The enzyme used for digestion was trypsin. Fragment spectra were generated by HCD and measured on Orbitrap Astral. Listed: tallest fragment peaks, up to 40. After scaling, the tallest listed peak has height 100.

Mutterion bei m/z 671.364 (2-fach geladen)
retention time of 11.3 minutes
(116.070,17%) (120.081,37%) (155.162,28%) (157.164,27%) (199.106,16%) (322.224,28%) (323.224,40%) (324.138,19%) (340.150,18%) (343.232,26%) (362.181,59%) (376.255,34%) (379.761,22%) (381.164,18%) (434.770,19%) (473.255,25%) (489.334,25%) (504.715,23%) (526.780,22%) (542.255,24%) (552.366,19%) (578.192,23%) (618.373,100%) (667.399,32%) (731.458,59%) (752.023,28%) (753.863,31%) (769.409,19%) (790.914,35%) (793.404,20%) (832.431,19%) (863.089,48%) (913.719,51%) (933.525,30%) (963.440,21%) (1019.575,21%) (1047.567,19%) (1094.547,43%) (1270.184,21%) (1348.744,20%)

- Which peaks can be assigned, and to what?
  376.255 -> b1 +(tmtpro)-A, 489.334 -> b2 +L, 618.373 -> b3 +E, 731.458 -> b4 +L, 933.525 -> b6 +DS, 1047.567 -> b7 +N, 1019.575 -> a7

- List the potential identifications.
  (tmtpro)-ALELDSNLY
Assignment confidence: 0.98